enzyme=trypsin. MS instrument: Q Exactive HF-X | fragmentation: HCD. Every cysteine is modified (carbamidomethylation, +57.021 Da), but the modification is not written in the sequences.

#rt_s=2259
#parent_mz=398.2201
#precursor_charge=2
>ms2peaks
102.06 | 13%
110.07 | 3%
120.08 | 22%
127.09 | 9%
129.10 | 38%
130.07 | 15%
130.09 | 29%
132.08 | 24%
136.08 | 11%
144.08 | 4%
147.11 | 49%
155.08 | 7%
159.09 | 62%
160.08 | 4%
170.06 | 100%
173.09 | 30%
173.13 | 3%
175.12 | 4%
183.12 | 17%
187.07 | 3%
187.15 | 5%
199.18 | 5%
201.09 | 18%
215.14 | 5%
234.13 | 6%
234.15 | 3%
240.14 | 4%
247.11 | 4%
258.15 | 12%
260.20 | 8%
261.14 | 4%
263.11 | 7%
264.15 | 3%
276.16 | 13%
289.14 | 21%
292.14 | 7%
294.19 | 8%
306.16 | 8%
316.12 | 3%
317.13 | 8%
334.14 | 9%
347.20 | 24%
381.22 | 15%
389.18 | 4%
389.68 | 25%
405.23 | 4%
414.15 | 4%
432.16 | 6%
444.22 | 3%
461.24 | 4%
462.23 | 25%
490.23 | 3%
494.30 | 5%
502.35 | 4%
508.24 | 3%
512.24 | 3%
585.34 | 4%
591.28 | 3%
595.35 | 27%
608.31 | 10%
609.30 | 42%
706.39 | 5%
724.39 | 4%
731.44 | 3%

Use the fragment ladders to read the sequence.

Precursor (2+) at m/z 398.2201: neutral mass 794.426 Da.

y fragments, read from the C-terminus, starting with one water and one proton (19.018):
y1 147.11: +128.09 = K
y2 294.19: +147.08 = F
y3 381.22: +87.03 = S
y4 494.30: +113.08 = L/I
y5 595.35: +101.05 = T
y6 724.39: +129.04 = E
Gap between the last y ion and the whole peptide (MH+): 71.04 = A

matched_peptide = AETLSFK; calculated_mass = 794.417 Da. The ladders do not distinguish L from I.

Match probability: 0.99
Peaks accounted for: 102.06 (Imm-E) | 120.08 (Imm-F) | 129.10 (y1-H2O) | 130.09 (y1-NH3) | 147.11 (y1) | 173.09 (a2) | 201.09 (b2) | 294.19 (y2) | 381.22 (y3) | 494.30 (y4) | 595.35 (y5) | 706.39 (y6-H2O) | 724.39 (y6)